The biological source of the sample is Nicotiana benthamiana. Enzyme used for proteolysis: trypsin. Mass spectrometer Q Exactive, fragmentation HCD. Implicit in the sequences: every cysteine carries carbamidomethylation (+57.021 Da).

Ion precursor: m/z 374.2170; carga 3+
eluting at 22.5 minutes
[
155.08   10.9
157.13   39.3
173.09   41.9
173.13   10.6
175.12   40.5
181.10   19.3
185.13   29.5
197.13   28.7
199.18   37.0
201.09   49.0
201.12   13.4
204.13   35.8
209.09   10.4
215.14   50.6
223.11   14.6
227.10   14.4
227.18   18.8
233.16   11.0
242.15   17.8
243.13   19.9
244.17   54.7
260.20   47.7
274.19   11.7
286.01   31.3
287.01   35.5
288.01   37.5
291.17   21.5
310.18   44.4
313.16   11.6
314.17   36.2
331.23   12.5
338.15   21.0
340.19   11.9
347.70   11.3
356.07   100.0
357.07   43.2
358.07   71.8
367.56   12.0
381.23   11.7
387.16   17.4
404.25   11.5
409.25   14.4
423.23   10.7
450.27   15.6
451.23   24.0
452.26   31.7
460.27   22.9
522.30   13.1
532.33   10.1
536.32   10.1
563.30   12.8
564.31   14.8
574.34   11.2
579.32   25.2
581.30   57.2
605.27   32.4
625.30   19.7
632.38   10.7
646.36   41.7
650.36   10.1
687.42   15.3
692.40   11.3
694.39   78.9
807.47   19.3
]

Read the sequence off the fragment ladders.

The neutral mass is 1119.629 Da for the 3+ precursor at m/z 374.2170.

Stepping through the y ions from the C-terminus, beginning from water plus a proton (19.018):
y2 244.17: +225.15 = a gap, perhaps K + P
y3 381.23: +137.06 = H
y4 452.26: +71.03 = A
y5 581.30: +129.04 = E
y6 694.39: +113.09 = L/I
y7 807.47: +113.08 = L/I
From the final y ion to the full peptide (MH+): 313.17 = a stretch that the mass alone does not identify

b series, reading in from the N-terminus, initial value a proton (1.007):
b2 185.13: +184.12 = a gap, perhaps A + L/I
b3 314.17: +129.04 = E

The steps fix <184.12>ELLEAH<225.15>, where a mass stands for residues that they leave open. Mass does not tell L from I, so L stands for either.

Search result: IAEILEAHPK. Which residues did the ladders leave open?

184.12 Da is IA, whose residues add up to 184.121.
225.15 Da is PK, whose residues add up to 225.148.
Its calculated mass is 1119.629 Da, and the precursor gives 1119.629.

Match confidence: 99%
Identified fragments: 694.39: y6; 581.30: y5; 244.17: y2; 157.13: a2; 314.17: b3; 452.26: y4; 185.13: b2; 451.23: internal LEAH; 338.15: internal EAH; 807.47: y7; 409.25: b4-H2O; 563.30: y5-H2O; 381.23: y3; 347.70: y6 2+